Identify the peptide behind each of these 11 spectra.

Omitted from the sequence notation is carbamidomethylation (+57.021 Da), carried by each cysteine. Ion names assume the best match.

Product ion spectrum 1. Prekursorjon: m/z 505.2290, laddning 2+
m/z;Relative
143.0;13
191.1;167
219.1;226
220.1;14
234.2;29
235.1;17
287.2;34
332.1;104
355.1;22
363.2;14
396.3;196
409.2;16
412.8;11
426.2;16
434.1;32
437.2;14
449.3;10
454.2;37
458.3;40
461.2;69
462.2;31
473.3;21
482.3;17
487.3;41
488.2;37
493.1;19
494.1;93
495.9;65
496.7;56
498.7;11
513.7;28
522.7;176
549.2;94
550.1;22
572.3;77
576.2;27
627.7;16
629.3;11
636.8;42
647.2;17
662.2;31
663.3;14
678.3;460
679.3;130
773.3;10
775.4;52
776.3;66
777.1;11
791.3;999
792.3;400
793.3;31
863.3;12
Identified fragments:
* 791.3 = y(7)
* 678.3 = y(6)
* 792.3 = y(7) M+1
* 219.1 = b(2)
* 396.3 = y(7)^2
* 191.1 = a(2)
* 679.3 = y(6) M+1
* 332.1 = b(3)
* 549.2 = y(5)
* 461.2 = b(4)
* 776.3 = b(7)
* 434.1 = y(4)
* 234.2 = y(2)
* 576.2 = b(5)
* 550.1 = y(5) M+1
* 647.2 = b(6)
* 363.2 = y(3)
* 863.3 = b(8)
* 777.1 = b(7) M+1
Peptide: SMIEDAESK
How sure: near certain, 99%
Other candidates: none in contention
Neutral mass: 1008.443 Da

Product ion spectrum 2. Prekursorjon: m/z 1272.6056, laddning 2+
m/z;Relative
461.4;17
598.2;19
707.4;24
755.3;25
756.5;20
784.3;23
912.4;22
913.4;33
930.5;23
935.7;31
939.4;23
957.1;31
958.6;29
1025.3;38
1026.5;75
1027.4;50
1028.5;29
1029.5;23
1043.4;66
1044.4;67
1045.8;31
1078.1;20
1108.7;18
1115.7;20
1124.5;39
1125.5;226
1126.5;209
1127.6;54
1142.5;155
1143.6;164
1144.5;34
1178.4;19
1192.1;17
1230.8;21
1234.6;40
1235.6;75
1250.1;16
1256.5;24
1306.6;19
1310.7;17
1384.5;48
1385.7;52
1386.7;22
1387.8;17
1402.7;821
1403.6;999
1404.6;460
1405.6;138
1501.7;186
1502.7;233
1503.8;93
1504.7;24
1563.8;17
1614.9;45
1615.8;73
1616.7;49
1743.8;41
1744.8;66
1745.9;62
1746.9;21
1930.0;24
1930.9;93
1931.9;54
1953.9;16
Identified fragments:
* 1402.7 = y(13)
* 1125.5 = b(11)-NH3
* 1501.7 = y(14)
* 1142.5 = b(11)
* 1026.5 = b(10)-NH3
* 1043.4 = b(10)
* 1385.7 = y(13)-NH3
* 1027.4 = b(10)-NH3 M+1
* 1614.9 = y(15)
* 1743.8 = y(16)
* 1234.6 = y(11)
* 1124.5 = b(11)-H2O
* 1025.3 = b(10)-H2O
* 913.4 = b(9)-NH3
* 1930.0 = y(17)
* 707.4 = y(6)
* 930.5 = b(9)
* 784.3 = b(8)-NH3
* 912.4 = b(9)-H2O
* 1386.7 = y(13)-NH3 M+1
* 598.2 = b(7)-NH3
* 461.4 = y(4)
* 1310.7 = b(13)
Peptide: ANSDGAVWEIVPAGNENIDMTNVK
How sure: very likely, 90%
Other candidates: none in contention
Neutral mass: 2543.197 Da

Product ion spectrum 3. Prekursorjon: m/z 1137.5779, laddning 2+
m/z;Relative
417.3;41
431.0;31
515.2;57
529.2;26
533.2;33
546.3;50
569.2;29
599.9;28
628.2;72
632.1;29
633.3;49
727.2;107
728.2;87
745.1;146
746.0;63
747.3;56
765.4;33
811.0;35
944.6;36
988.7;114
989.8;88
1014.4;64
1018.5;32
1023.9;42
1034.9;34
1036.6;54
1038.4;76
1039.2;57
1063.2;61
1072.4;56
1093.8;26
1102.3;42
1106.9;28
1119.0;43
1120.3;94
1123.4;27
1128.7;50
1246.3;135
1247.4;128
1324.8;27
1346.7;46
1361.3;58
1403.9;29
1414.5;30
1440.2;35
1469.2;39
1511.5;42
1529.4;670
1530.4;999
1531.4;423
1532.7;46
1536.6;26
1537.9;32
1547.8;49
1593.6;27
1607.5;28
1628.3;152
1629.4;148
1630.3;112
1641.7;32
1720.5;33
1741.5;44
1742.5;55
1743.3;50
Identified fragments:
* 1529.4 = y(14)
* 1628.3 = y(15)
* 1629.4 = y(15) M+1
* 745.1 = b(8)
* 1246.3 = y(11)
* 1247.4 = y(11) M+1
* 727.2 = b(8)-H2O
* 628.2 = b(7)-H2O
* 746.0 = b(8) M+1
* 1361.3 = y(12)
* 515.2 = b(6)-H2O
* 1742.5 = y(16) M+1
* 1741.5 = y(16)
* 1511.5 = y(14)-H2O
* 1641.7 = b(17)
* 1414.5 = y(13)-H2O
Peptide: TFGGAVIVPADPLSTTNNSAWR
How sure: very likely, 90%
Other candidates: none in contention
Neutral mass: 2273.141 Da

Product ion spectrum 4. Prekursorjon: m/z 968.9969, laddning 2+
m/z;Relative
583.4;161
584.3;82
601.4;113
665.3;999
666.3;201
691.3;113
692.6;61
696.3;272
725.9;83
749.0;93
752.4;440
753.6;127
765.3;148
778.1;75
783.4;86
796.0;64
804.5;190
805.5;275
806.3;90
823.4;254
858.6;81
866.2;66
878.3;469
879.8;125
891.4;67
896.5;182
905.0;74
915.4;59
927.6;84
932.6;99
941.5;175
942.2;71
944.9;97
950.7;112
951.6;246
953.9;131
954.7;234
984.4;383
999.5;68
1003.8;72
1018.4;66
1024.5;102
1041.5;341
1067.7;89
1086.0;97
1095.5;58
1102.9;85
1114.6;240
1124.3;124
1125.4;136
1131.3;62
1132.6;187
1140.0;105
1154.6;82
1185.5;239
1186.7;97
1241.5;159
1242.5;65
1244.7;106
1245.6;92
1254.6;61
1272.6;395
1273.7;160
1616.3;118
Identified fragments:
* 665.3 = y(5)
* 752.4 = y(6)
* 1272.6 = b(11)
* 1041.5 = y(8)
* 696.3 = b(6)
* 1185.5 = b(10)
* 666.3 = y(5) M+1
* 896.5 = b(8)
* 583.4 = b(5)
* 1273.7 = b(11) M+1
* 1241.5 = y(10)
* 765.3 = b(7)-H2O
* 1244.7 = a(11)
* 1186.7 = b(10) M+1
* 783.4 = b(7)
* 584.3 = b(5) M+1
* 1154.6 = y(9)
* 1242.5 = y(10) M+1
* 1254.6 = b(11)-H2O
Peptide: (ac)-AEVQLLSLW(ox)SSPYVMR
How sure: very likely, 90%
Other candidates: none in contention
Neutral mass: 1935.979 Da

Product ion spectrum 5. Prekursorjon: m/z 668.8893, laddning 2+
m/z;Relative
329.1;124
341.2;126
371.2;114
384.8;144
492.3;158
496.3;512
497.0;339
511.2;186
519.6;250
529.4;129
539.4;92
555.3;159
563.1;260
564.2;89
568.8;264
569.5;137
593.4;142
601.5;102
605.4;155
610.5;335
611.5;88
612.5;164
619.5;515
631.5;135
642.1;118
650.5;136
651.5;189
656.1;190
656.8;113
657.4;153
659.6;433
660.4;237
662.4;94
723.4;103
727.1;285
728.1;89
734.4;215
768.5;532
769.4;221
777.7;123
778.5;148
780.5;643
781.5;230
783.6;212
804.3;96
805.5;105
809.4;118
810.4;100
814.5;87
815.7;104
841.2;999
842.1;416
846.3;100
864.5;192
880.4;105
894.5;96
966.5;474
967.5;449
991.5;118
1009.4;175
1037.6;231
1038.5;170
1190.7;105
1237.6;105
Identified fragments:
* 780.5 = y(7)
* 966.5 = y(8)
* 659.6 = precursor-H2O^2
* 610.5 = y(5)
* 568.8 = y(10)^2
* 1037.6 = y(9)
* 781.5 = y(7) M+1
* 511.2 = y(4)
* 1038.5 = y(9) M+1
* 612.5 = y(11)^2
* 529.4 = a(5)
* 371.2 = b(4)
* 1190.7 = b(11)
* 723.4 = y(6)
* 539.4 = b(10)^2 or b(5)-H2O
* 611.5 = y(5) M+1
Peptide: LSVAWGIVNHLK
How sure: near certain, 99%
Other candidates: none in contention
Neutral mass: 1335.764 Da

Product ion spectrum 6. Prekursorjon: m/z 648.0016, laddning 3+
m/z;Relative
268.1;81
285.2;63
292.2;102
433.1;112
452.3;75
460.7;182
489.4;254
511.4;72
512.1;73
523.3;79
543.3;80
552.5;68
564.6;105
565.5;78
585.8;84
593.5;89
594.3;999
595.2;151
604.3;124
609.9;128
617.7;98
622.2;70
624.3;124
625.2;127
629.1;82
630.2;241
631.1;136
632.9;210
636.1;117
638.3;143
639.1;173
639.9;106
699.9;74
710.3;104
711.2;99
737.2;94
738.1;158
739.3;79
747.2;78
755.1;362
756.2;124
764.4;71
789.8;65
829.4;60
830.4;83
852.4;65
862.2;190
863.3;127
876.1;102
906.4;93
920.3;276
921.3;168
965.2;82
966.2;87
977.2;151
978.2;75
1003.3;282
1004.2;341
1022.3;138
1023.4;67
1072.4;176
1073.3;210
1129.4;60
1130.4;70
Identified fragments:
* 594.3 = y(10)^2
* 755.1 = b(7)
* 1004.2 = b(10)-H2O
* 920.3 = y(7)
* 489.4 = y(8)^2
* 460.7 = y(7)^2
* 921.3 = y(7) M+1
* 738.1 = b(14)^2 or b(7)-NH3
* 977.2 = y(8)
* 1022.3 = b(10)
* 756.2 = b(7) M+1
* 710.3 = y(5)
* 737.2 = b(7)-H2O
* 965.2 = b(9)
* 978.2 = y(8) M+1
* 1023.4 = b(10) M+1
* 852.4 = b(8)
* 285.2 = b(3)
* 829.4 = y(14)^2
Peptide: NGIDEILPLGPLNEYER
How sure: very likely, 90%
Other candidates: none in contention
Neutral mass: 1940.983 Da

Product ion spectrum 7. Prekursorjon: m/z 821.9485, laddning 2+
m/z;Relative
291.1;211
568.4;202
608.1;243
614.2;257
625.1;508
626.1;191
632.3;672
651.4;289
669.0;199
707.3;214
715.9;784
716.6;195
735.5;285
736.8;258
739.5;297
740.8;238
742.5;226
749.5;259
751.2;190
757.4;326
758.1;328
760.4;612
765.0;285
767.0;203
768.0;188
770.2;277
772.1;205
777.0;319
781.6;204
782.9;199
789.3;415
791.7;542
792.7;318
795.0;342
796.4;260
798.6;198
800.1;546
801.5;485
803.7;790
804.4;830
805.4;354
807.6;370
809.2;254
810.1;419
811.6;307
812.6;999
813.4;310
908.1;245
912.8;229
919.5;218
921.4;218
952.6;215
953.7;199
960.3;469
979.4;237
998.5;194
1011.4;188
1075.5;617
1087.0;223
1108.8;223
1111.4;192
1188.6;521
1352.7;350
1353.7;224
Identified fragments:
* 715.9 = y(13)^2
* 632.3 = y(6)
* 1075.5 = y(10)
* 760.4 = y(7)
* 1188.6 = y(11)
* 960.3 = y(9)
* 1352.7 = b(12)
* 651.4 = y(12)^2
* 614.2 = y(6)-H2O
* 1353.7 = b(12) M+1
* 1108.8 = b(10)
* 291.1 = y(3)
* 568.4 = b(5)
* 1011.4 = b(9)
Peptide: LVEILDSLKPEDSGK
How sure: near certain, 99%
Other candidates: none in contention
Neutral mass: 1641.882 Da

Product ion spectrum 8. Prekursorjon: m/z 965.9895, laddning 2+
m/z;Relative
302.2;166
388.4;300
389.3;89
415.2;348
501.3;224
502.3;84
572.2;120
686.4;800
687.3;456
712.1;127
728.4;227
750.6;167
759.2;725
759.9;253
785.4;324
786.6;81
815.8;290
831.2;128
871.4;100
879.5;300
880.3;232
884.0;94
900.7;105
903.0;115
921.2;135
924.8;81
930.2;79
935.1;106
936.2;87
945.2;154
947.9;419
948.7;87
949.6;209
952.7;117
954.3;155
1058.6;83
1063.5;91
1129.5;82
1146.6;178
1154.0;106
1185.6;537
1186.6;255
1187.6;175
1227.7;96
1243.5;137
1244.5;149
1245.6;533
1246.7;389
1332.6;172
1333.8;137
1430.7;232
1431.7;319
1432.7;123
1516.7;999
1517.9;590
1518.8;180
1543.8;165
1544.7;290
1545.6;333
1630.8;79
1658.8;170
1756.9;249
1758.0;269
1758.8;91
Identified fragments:
* 1516.7 = y(14)
* 686.4 = y(6)
* 759.2 = y(14)^2
* 1517.9 = y(14) M+1
* 1185.6 = y(11)
* 1245.6 = b(11)
* 687.3 = y(6) M+1
* 1246.7 = b(11) M+1
* 415.2 = b(3)
* 785.4 = y(7)
* 879.5 = y(16)^2
* 388.4 = y(3)
* 1186.6 = y(11) M+1
* 1756.9 = b(16)
* 1430.7 = b(13)
* 728.4 = b(6)-H2O
* 501.3 = y(4)
* 1146.6 = b(10)
* 1332.6 = y(12)
* 302.2 = b(2)
* 1543.8 = b(14)
* 1333.8 = y(12) M+1
* 572.2 = y(5)
* 389.3 = y(3) M+1
* 502.3 = y(4) M+1
* 1129.5 = b(10)-NH3
* 786.6 = y(7) M+1
Peptide: (ac)-MQLPSFGDDLVNALNVR
How sure: near certain, 99%
Other candidates: none in contention
Neutral mass: 1929.964 Da

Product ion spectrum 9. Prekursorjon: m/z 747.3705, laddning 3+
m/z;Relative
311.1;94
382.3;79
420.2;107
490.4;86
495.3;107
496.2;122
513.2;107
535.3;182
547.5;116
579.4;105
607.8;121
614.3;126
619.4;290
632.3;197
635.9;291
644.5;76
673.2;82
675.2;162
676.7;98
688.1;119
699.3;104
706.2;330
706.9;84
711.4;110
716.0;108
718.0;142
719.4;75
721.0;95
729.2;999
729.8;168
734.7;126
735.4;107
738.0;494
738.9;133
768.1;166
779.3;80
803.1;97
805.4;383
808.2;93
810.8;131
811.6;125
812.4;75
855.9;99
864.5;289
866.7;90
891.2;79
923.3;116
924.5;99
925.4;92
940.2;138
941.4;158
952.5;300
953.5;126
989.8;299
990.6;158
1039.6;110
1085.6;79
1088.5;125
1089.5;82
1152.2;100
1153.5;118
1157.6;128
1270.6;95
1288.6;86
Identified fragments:
* 805.4 = y(7)
* 706.2 = y(6)
* 952.5 = y(8)
* 635.9 = b(12)-H2O^2
* 619.4 = y(5)
* 864.5 = y(15)^2
* 768.1 = b(14)^2
* 941.4 = b(9)
* 1157.6 = b(11)-H2O
* 953.5 = y(8) M+1
* 1088.5 = b(10)
* 496.2 = b(5)-NH3
* 513.2 = b(5)
* 579.4 = b(11)-H2O^2
* 699.3 = b(7)
* 1270.6 = b(12)-H2O
* 311.1 = b(3)-H2O
* 490.4 = y(4)
* 1288.6 = b(12)
* 706.9 = y(12)^2
* 1089.5 = b(10) M+1
* 382.3 = b(4)-H2O
Peptide: EAQAIADELFSLFVSEEVDK
How sure: near certain, 99%
Other candidates: none in contention
Neutral mass: 2239.090 Da

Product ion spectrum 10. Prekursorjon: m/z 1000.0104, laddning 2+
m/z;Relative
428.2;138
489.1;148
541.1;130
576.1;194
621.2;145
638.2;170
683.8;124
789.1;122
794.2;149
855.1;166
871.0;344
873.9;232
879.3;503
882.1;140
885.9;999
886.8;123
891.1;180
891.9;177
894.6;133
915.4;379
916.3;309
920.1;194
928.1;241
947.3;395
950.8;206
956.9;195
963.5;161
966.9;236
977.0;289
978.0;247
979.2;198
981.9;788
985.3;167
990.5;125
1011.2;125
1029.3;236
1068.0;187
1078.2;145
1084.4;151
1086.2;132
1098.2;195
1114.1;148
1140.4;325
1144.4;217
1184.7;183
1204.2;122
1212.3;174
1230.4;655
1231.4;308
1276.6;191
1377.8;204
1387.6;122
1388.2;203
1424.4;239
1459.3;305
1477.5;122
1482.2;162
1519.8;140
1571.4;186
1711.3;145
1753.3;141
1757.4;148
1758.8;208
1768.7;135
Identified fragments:
* 1230.4 = y(12)
* 879.3 = y(16)^2
* 915.4 = y(9)
* 1231.4 = y(12) M+1
* 1029.3 = y(10)
* 576.1 = y(6)
* 1276.6 = b(11)-H2O
* 1571.4 = y(15)
* 638.2 = b(5)-H2O
* 1084.4 = b(9)
* 489.1 = y(5)
* 428.2 = b(3)
* 541.1 = b(4)
Peptide: LQWLDLSNNPLESGDAVK
How sure: very likely, 90%
Other candidates: none in contention
Neutral mass: 1998.006 Da

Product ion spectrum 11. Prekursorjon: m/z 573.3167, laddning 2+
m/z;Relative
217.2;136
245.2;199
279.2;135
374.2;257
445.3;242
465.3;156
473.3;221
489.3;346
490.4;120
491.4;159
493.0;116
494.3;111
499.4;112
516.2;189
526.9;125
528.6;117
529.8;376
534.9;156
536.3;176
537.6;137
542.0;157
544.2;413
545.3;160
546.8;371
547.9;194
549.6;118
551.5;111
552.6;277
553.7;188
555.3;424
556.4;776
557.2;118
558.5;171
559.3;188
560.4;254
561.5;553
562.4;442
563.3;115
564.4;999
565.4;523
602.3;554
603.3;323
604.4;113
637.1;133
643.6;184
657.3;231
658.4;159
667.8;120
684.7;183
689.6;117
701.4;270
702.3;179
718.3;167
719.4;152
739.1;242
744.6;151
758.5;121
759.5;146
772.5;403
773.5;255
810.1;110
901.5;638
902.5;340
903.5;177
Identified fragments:
* 564.4 = precursor-H2O^2
* 901.5 = y(8)
* 602.3 = y(5)
* 544.2 = b(5)
* 772.5 = y(7)
* 489.3 = y(4)
* 902.5 = y(8) M+1
* 701.4 = y(6)
* 374.2 = b(3) or y(3)
* 773.5 = y(7) M+1
* 445.3 = b(4)
* 657.3 = b(6)
* 245.2 = b(2)
* 545.3 = b(5) M+1
* 217.2 = a(2)
* 490.4 = y(4) M+1
Peptide: MLEAVLDNLK
How sure: near certain, 99%
Other candidates: none in contention
Neutral mass: 1144.619 Da

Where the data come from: Sampled organism(s): Ceratopteris richardii. The digest was prepared with trypsin. The mass spectrometer used for acquisition was Orbitrap Fusion. MS2 resolution: low (0.5 m/z tolerance).